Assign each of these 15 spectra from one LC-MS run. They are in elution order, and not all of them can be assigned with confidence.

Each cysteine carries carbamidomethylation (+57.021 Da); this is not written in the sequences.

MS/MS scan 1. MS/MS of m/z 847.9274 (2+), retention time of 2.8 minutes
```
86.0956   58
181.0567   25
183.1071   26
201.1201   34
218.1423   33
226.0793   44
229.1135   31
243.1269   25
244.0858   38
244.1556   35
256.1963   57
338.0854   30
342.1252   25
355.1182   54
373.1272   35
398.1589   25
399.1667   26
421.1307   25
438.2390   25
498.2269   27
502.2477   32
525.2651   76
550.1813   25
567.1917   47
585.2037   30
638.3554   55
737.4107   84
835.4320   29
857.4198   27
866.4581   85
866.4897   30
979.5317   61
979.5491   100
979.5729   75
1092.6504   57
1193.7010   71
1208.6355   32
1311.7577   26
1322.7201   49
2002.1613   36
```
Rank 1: ENEETIIEVLSGYAK
How sure: very high
Next best: nothing close
Modifications: none
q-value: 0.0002
Precursor neutral mass: 1693.840 Da
Labelled peaks:
86.10 → immonium L/I
201.12 → y2-NH3
226.08 → b2-H2O
355.12 → b3-H2O
438.24 → y4
525.27 → y5
585.20 → b5-H2O
638.36 → y6
737.41 → y7
866.46 → y8
979.55 → y9
1092.65 → y10
1193.70 → y11
1322.72 → y12

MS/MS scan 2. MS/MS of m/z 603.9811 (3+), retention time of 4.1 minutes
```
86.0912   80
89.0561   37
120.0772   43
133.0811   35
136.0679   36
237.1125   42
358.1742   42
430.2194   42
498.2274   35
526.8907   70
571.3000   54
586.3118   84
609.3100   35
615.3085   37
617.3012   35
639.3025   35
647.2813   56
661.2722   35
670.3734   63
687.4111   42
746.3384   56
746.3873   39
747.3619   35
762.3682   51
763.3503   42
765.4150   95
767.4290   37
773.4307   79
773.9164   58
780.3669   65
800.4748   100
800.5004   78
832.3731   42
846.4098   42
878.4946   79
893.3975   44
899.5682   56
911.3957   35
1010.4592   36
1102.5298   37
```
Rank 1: YTPPYASMVLQDLALK
How sure: high
Next best: nothing close
Modifications: none
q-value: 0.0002
Precursor neutral mass: 1808.921 Da
Labelled peaks:
687.41 → y6
773.43 → y14^2
780.37 → b7
800.50 → y7
893.40 → b8-H2O
899.57 → y8

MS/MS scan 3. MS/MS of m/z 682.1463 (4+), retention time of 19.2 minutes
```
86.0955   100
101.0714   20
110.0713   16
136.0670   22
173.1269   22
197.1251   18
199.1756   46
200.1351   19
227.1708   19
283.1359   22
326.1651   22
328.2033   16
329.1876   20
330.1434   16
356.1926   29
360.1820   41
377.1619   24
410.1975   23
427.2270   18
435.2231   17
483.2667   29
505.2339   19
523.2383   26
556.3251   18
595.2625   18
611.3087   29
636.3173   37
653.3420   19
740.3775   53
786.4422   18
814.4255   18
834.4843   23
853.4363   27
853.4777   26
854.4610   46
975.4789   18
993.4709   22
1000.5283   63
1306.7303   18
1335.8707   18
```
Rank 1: ILQNIAKLKSLIINYFIEQHQAK
How sure: high
Next best: nothing close
Modifications: none
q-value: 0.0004
Precursor neutral mass: 2724.556 Da
Labelled peaks:
86.10 → immonium L/I
101.07 → immonium Q
110.07 → immonium H
329.19 → y3-NH3
356.19 → int. LQN
427.23 → y7^2
483.27 → y4
740.38 → y6
853.44 → y7
1000.53 → y8
1306.73 → y22^2
1335.87 → b12

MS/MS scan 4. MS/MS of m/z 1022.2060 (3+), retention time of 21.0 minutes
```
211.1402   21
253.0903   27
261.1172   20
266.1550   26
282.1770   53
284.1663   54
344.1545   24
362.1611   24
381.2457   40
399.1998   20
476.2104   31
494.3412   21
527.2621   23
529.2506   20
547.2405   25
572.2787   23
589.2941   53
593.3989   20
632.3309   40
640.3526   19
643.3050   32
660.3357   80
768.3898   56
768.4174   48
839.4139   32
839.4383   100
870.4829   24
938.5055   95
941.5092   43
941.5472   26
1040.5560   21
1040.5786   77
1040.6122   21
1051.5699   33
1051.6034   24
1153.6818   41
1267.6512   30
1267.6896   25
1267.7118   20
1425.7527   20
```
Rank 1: APYTNLPIAVLVNGGSASASEIVAGALQDHK isolated at M+1
How sure: high
Next best: nothing close
Modifications: none
Precursor neutral mass: 3063.596 Da (M+1 peak)
Labelled peaks:
284.17 → y2
399.20 → y3
527.26 → y4
529.25 → b5-H2O
547.24 → b5
593.40 → int. PIAVLV
640.35 → y5
643.31 → b6-NH3
660.34 → b6
768.39 → y7
839.44 → y8
870.48 → b8
938.51 → y9
941.51 → b9
1040.58 → b10
1051.60 → y10
1153.68 → b11
1267.65 → y12
1425.75 → y14

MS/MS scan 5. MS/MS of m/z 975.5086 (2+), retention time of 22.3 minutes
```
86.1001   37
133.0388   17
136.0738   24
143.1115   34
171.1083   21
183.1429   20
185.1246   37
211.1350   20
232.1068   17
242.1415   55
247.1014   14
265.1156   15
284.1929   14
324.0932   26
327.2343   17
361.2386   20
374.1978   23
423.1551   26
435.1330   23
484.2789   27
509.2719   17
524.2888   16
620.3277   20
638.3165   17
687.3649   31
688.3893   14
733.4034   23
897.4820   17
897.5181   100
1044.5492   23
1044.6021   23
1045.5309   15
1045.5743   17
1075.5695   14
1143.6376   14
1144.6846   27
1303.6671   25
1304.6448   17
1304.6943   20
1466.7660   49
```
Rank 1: ALGIEYCVFPLYYTIK
How sure: high
Next best: nothing close
Modifications: only the fixed ones
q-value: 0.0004
Precursor neutral mass: 1949.003 Da
Labelled peaks:
136.07 → immonium Y
185.12 → b2
284.19 → int. LGI
361.24 → y3
484.28 → b5
638.32 → int. PLYYT
687.36 → y5
897.52 → y7
1044.55 → y8
1143.64 → y9
1303.67 → y10
1466.77 → y11

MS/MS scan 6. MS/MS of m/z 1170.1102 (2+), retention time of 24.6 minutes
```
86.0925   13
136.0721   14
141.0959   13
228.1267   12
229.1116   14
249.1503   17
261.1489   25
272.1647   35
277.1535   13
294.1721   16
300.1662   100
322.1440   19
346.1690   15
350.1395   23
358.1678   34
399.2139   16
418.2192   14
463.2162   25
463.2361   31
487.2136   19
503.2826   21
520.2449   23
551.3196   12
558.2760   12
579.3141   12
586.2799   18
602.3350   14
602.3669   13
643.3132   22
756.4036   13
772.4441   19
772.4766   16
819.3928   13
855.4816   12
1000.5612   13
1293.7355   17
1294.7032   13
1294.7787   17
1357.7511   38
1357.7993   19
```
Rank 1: IWYLQDYPLM[Oxidation]EVGIVELNK
How sure: high
Next best: nothing close
Modifications: oxidation on M10
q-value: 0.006
Precursor neutral mass: 2338.206 Da
Labelled peaks:
136.07 → immonium Y
300.17 → b2
463.24 → b3
503.28 → y4
772.44 → y7
819.39 → b6
1000.56 → y9
1293.74 → y12-CH4SO
1357.75 → y12

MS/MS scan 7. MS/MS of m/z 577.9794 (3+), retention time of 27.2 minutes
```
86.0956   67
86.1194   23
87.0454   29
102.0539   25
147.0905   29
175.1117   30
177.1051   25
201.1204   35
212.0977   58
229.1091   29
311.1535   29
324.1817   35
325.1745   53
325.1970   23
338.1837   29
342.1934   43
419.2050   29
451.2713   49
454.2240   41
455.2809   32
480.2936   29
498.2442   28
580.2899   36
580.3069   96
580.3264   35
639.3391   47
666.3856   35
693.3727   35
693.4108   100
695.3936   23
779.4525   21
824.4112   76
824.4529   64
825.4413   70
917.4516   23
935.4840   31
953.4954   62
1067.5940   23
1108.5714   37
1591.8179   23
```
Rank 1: EVLIPNLEMLELYR
How sure: high
Next best: nothing close
Modifications: none
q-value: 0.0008
Precursor neutral mass: 1730.916 Da
Labelled peaks:
86.10 → immonium L/I
102.05 → a1
201.12 → a2
338.18 → y2
451.27 → y3
455.28 → b4
580.31 → y4
639.34 → y10^2
666.39 → b6
779.45 → b7
935.48 → y7-H2O

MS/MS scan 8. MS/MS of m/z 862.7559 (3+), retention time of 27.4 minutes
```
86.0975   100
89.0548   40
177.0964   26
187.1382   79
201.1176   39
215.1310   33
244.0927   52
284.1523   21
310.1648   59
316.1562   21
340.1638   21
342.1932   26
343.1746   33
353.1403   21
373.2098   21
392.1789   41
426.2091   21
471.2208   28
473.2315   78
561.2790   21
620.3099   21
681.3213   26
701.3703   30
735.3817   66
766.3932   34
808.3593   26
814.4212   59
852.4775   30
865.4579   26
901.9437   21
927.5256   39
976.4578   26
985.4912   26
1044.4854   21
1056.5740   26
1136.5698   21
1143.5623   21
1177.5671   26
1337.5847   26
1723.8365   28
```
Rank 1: GDAVSIQLPNGESDFEILDIYYK
How sure: high
Next best: nothing close
Modifications: none
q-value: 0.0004
Precursor neutral mass: 2585.246 Da
Labelled peaks:
86.10 → immonium L/I
244.09 → b3
473.23 → y3
814.42 → y6
901.94 → y15^2
927.53 → y7
1056.57 → y8

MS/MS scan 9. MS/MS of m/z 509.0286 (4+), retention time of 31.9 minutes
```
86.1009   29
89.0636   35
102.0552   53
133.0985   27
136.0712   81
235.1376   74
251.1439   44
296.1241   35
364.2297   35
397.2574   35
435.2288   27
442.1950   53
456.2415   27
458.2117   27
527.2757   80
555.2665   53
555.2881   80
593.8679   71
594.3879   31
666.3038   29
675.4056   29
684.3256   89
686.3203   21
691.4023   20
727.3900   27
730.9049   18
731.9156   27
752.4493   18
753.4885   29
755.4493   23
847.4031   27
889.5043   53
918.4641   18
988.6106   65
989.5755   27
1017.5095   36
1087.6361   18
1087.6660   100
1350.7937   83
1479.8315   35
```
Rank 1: APSEGIEYVVVHELLHLK
How sure: high
Next best: nothing close
Modifications: none
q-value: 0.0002
Precursor neutral mass: 2032.085 Da
Labelled peaks:
102.06 → immonium E
397.26 → y3
442.20 → b5
555.29 → b6
593.87 → y10^2
666.30 → b7-H2O
675.41 → y11^2
684.33 → b7
847.40 → b8
889.50 → y15^2
988.61 → y8
1087.67 → y9

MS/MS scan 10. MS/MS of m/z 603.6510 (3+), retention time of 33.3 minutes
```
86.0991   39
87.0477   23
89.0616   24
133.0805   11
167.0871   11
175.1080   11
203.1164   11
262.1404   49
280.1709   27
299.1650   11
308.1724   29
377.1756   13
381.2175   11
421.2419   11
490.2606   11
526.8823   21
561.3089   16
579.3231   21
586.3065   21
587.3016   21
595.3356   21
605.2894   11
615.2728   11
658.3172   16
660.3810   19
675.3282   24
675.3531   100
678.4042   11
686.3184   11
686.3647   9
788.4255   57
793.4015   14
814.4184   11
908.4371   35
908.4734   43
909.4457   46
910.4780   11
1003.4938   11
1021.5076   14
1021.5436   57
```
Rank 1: YVLQGNLEPTRLYDK
How sure: high
Next best: nothing close
Modifications: none
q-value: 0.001
Precursor neutral mass: 1807.931 Da
Labelled peaks:
86.10 → immonium L/I
262.14 → y2
561.31 → b5
675.35 → b6
1021.54 → y8

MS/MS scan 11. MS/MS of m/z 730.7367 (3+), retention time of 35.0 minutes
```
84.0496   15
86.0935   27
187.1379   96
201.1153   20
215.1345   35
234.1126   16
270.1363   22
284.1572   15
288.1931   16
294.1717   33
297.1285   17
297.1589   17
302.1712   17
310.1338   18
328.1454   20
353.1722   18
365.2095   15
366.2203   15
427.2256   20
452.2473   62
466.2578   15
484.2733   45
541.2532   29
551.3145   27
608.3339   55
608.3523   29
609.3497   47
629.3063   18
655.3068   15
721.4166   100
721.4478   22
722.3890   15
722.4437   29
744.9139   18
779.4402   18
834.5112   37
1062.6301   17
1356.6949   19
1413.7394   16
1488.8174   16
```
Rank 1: TLSSLLSPTEVNNLLGVSAFK
How sure: high
Next best: nothing close
Modifications: none
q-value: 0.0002
Precursor neutral mass: 2189.188 Da
Labelled peaks:
86.09 → immonium L/I
284.16 → b3-H2O
302.17 → b3
452.25 → y4
466.26 → y9-NH3^2
484.27 → b5-H2O
551.31 → y5
608.33 → y6
721.42 → y7
744.91 → y14^2
834.51 → y8
1356.69 → b13
1488.82 → y14

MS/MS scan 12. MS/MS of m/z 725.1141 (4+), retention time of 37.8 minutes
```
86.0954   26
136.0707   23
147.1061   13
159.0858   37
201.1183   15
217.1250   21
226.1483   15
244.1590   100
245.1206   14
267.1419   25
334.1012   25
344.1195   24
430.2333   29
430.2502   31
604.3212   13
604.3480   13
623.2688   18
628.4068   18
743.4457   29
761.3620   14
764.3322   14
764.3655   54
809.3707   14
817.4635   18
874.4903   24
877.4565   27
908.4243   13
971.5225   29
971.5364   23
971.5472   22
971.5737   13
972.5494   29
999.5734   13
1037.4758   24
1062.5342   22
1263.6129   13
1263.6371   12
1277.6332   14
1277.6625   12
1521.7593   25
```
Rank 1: LPSVSFSVISMDLPFSQGQICGTEGIK
How sure: low
Next best: LPSVSFSVISMDLPFSQGQICGAESIK [low]
Precursor neutral mass: 2896.427 Da
Labelled peaks (top candidate):
86.10 → immonium L/I
604.32 → y6
761.36 → y14^2
764.37 → y7
817.46 → b8
877.46 → y8
999.57 → b10-H2O
1062.53 → y10
1263.64 → b12
1277.63 → y12
1521.76 → y14

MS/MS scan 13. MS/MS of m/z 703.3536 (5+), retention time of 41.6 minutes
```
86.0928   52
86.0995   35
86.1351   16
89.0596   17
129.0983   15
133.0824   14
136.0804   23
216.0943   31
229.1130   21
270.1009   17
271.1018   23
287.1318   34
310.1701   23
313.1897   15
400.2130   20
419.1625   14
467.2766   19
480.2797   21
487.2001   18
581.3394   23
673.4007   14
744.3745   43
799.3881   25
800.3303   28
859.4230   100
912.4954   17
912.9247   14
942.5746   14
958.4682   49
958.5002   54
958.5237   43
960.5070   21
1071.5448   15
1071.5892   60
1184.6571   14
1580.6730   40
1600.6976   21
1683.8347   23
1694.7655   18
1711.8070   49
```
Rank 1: YDAILEKQGSHIDISQMGIDNLIVDEAHLFK
How sure: very low
Next best: YDALLEKQGSHIDISQMGIDNLIVDEAHLFK [very low]
Precursor neutral mass: 3511.732 Da
Labelled peaks (top candidate):
859.42 → y7
958.50 → y8
1071.59 → y9
1184.66 → y10
1683.83 → b30^2

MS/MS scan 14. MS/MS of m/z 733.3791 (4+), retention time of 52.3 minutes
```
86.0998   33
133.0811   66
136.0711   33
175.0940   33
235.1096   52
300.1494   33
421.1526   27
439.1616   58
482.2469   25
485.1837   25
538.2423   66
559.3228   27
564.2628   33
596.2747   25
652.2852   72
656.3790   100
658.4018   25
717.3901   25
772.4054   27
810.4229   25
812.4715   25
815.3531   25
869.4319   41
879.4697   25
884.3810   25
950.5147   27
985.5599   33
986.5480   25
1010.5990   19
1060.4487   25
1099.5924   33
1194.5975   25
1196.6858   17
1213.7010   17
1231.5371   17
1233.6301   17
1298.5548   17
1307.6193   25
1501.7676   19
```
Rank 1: HDWVNYSSAIGLEVFLNTLDPHFKK
How sure: high
Next best: nothing close
Modifications: none
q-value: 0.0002
Precursor neutral mass: 2929.487 Da
Labelled peaks:
538.24 → b4
652.29 → b5
656.38 → y5
815.35 → b6
879.47 → y15^2
884.38 → b7-H2O
985.56 → y8
1060.45 → b9
1099.59 → y9

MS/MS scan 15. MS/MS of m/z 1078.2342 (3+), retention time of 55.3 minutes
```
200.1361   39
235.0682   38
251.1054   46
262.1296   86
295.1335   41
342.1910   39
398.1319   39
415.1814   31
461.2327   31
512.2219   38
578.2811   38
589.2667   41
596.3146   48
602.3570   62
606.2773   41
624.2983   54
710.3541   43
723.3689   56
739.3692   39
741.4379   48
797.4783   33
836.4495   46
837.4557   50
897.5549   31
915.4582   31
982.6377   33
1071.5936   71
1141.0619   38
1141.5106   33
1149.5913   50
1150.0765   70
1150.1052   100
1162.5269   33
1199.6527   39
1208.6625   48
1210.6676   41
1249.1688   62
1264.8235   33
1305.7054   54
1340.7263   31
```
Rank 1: LLM[Oxidation]SYLVVPTTANFNNVMHGGELLNLLDK
How sure: high
Next best: nothing close
Modifications: oxidation on M3
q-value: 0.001
Precursor neutral mass: 3231.681 Da
Labelled peaks:
461.23 → b4
596.31 → y11-NH3^2
602.36 → y5
624.30 → b5
836.45 → b7
1071.59 → y10
1141.06 → y21-NH3^2
1149.59 → y21^2
1208.66 → y11
1305.71 → b12

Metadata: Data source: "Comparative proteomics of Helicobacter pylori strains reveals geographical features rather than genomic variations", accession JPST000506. Conditions of this sample: organism: Helicobacter pylori. Proteolysis: trypsin.